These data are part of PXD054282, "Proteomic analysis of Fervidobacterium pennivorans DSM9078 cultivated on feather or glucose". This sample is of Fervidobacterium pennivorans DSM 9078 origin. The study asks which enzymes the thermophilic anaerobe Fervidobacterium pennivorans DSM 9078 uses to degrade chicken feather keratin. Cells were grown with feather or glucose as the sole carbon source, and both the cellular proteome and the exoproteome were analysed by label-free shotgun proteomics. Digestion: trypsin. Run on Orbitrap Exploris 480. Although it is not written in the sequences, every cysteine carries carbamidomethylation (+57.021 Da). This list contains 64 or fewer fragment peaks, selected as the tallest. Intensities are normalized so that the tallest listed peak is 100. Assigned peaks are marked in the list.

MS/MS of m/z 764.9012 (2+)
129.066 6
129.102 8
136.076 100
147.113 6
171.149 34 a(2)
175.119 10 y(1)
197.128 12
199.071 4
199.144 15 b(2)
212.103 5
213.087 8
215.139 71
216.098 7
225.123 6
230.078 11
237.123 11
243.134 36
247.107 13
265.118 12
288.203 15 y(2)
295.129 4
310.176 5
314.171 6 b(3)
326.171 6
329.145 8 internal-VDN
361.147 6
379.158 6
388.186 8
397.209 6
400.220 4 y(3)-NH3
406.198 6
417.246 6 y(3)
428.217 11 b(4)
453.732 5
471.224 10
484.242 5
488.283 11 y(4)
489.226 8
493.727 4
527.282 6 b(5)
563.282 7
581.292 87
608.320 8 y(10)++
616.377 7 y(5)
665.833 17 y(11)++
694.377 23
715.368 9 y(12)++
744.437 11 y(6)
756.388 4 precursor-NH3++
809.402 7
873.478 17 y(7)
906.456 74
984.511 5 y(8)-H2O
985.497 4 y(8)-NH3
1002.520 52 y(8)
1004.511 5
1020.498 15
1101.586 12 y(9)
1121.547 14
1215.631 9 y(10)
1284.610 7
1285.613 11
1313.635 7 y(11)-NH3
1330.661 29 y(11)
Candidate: VVDNVEEQKAELR
P(correct): 99%
Mods: none | Theoretical neutral mass: 1527.7893 Da | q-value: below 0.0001 | Termini: one end was not made by the enzyme